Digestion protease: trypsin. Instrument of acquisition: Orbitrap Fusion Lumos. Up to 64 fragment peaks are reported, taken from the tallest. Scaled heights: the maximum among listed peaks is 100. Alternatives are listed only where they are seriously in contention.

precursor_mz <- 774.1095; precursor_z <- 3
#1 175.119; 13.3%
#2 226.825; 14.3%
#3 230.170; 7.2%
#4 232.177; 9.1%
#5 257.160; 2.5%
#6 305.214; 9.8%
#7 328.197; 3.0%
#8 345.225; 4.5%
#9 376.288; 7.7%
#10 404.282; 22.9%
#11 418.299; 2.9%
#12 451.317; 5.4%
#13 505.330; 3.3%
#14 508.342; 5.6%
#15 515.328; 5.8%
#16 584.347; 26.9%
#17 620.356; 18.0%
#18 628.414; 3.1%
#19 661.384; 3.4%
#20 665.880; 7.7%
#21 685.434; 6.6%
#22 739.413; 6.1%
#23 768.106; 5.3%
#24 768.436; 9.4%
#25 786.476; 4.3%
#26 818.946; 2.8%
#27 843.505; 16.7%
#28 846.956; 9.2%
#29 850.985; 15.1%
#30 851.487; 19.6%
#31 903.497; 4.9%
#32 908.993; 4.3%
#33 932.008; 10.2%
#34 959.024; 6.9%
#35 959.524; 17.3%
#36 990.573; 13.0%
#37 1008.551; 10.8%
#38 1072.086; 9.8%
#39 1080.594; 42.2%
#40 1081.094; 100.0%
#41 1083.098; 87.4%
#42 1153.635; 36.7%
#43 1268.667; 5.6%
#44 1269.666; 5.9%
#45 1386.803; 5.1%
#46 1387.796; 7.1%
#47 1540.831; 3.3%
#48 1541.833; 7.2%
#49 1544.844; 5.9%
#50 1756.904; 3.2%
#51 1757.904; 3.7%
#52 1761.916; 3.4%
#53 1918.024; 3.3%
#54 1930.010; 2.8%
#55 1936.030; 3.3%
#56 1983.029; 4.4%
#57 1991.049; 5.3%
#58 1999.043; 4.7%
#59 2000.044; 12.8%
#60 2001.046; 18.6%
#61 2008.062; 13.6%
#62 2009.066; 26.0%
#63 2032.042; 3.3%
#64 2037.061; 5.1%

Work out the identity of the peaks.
{"175.119": "y1", "257.160": "y2-NH3", "305.214": "tag ion", "328.197": "y3-NH3", "345.225": "y3", "376.288": "a1", "404.282": "b1", "505.330": "b2", "515.328": "y5", "584.347": "b5 2+", "620.356": "b3", "628.414": "y6", "665.880": "b6 2+", "685.434": "y7", "739.413": "b7 2+", "768.106": "prec-H2O 3+", "768.436": "prec-NH3 3+", "786.476": "y8", "843.505": "y9", "846.956": "b10 2+", "850.985": "y13 2+", "851.487": "y13 2+ 13C", "903.497": "b11 2+", "932.008": "b12 2+", "959.024": "y15 2+", "990.573": "y10", "1153.635": "y11", "1268.667": "y12", "1269.666": "y12 13C"}

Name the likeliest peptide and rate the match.
[+304.2071]-VTDK[+304.2071]DYFGTGLGIAVR
Probability correct: 99%

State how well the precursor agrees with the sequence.
The error is -0.7 ppm, given a calculated m/z of 774.1101.

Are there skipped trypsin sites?
Count: 1. Location: after K4.

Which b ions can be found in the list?
b1, b2, b3, b5, b6, b7, b10, b11 and b12.